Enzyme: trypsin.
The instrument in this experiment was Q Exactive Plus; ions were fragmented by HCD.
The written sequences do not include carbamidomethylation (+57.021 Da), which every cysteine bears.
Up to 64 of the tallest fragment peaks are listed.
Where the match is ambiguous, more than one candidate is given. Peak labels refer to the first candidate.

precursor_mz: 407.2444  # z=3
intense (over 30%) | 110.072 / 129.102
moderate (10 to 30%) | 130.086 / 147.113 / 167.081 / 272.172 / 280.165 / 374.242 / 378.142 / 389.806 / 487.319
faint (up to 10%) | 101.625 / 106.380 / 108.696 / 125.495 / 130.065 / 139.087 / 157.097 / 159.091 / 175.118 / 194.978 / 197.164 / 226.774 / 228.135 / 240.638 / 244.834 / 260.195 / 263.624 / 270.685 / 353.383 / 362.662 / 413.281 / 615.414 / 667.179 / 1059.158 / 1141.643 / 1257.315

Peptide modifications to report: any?
Modified: yes (phosphorylation on S3).

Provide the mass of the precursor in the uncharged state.
1218.711 Da, from (m/z − 1.00728) × 3.

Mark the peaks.
- y1 +K, 147.11
- y2 +L, 260.20
- y3 +N, 374.24
- y4 +I, 487.32
- y5 +K, 615.41
- y7(2+) +PI, 413.28
- y1-H2O, 129.10
- y1-NH3, 130.09
- b3-NH3, 378.14

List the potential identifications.
KVS(+79.97)PIKINLK (confidence 0.99)

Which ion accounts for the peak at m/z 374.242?
That's y3 at m/z 374.242, in other words the last 3 residues (NLK), charge 1+.

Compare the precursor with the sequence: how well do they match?
We calculate m/z 407.2440, so the error is +1.0 ppm.

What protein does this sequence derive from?
Zinc fingers and homeoboxes protein 3 (ZHX3, Q9H4I2), residues 721 to 730.